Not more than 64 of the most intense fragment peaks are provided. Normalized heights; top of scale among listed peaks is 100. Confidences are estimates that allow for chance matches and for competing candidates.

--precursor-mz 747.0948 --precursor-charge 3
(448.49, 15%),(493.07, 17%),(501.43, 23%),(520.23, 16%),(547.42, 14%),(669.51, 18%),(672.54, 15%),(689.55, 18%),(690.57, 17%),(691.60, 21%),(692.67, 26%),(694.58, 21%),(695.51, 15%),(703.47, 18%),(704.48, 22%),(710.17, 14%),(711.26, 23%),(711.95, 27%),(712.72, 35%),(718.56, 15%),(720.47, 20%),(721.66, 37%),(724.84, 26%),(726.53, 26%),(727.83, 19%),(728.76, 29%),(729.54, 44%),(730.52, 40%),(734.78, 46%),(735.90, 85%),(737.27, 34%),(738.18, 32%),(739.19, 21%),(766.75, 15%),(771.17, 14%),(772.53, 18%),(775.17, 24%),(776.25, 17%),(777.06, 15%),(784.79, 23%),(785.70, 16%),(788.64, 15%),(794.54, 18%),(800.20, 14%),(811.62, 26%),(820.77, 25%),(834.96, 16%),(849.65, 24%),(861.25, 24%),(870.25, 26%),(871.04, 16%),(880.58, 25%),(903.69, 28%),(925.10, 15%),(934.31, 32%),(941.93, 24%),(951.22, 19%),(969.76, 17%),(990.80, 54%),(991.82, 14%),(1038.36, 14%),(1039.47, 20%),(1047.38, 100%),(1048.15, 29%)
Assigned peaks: y4 at 501.43; y9 at 969.76; b18(2+) at 820.77; b19(2+) at 870.25; b20(2+) at 934.31; b21(2+) at 990.80; b22(2+) at 1047.38
Rank 1: KDDVALVTAAAGGTGQIAVQLLK
Probability: 90%
PTMs: none | Molecular formula: C98H171N27O32 | Cleavages seen: 6 of 22

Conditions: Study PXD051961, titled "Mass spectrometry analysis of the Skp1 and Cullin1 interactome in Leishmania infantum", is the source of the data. Source species: Leishmania infantum. Sample conditions: material: promastigote cells; genotype: parental Cas9 T7 (untagged control); treatment: anti-myc pull-down, no bait (control); extract: anti-myc immunoprecipitate, on-bead tryptic digest. The enzyme used for digestion was trypsin. Instrument = LTQ Orbitrap Velos; fragmentation = CID. Fragment tolerance: 0.5 m/z.